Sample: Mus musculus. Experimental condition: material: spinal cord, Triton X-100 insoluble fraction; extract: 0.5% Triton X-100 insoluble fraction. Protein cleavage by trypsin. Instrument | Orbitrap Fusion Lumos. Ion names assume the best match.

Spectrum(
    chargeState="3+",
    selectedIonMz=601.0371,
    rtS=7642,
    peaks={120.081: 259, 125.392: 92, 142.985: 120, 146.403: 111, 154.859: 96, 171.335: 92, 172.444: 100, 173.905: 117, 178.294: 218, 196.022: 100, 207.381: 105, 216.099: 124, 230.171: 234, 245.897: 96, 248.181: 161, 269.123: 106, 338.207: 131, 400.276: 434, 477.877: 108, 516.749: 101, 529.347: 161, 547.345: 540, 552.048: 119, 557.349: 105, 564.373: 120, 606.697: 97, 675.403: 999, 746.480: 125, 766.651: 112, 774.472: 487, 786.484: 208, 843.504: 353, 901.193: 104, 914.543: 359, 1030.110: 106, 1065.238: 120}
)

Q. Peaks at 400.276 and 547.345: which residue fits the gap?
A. With a residue mass of 147.068, phenylalanine (F) matches the gap of 147.069.

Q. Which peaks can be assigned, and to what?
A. 120.08 is immonium F, 216.10 is int. GGT, 230.17 is whole tag, 400.28 is b2, 529.35 is y4, 547.35 is b3, 675.40 is b4, 746.48 is a5, 774.47 is b5, 786.48 is y7, 843.50 is y8, 914.54 is y9

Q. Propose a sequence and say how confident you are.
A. (+229.16)-GLFQVLAGGTVLQLR - 99%

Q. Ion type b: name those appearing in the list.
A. b2, b3, b4 and b5.